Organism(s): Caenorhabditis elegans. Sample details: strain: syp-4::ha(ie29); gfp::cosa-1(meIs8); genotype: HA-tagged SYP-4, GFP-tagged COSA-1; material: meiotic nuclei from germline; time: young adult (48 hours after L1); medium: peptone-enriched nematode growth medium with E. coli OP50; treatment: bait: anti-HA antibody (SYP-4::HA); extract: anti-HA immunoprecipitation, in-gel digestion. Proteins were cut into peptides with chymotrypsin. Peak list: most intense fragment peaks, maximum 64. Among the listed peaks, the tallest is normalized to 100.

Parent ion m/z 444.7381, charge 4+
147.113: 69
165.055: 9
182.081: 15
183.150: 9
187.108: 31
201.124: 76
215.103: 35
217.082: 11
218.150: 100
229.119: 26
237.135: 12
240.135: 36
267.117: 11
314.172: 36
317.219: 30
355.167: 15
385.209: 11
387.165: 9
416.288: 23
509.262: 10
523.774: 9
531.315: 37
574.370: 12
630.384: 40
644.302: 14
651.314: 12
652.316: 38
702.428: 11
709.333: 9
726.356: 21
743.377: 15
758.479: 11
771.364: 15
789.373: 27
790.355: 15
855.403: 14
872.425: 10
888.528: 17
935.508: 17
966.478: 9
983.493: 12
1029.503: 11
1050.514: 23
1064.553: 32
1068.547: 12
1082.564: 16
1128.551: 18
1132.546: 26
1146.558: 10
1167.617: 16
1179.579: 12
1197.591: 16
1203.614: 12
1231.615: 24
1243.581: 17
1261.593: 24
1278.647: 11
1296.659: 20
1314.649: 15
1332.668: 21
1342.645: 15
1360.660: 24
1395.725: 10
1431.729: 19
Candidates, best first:
#1 VEKDRDM[Oxidation]QKVDVVAK | 0.99
Molecular formula: C74H130N22O26S; Monoisotopic mass: 1774.9247 Da; Source protein: U3 small nucleolar RNA-associated protein 15 homolog (CELE_Y23H5B.5, Q9N477); Location: 359-373; Observed mass: 1774.923 Da; Residues whose order the peaks leave open: V1-E2, K3-D6, M7-Q8
Marked peaks: {"y(1)": 147.113, "y(2)": 218.150, "y(3)": 317.219, "y(4)": 416.288, "y(5)": 531.315, "y(6)": 630.384, "y(7)": 758.479, "b(2)": 229.119, "b(6)": 743.377, "b(9)": 1146.558, "b(11)": 1360.660, "b(9)-CH4SO": 1082.564, "b(9)-H2O": 1128.551, "b(11)-CH4SO": 1296.659, "b(11)-H2O": 1342.645, "b(12)-CH4SO": 1395.725, "a(2)": 201.124, "a(11)": 1332.668, "int(VDV)": 314.172, "int(DVVA)": 385.209, "int(DRD)": 387.165}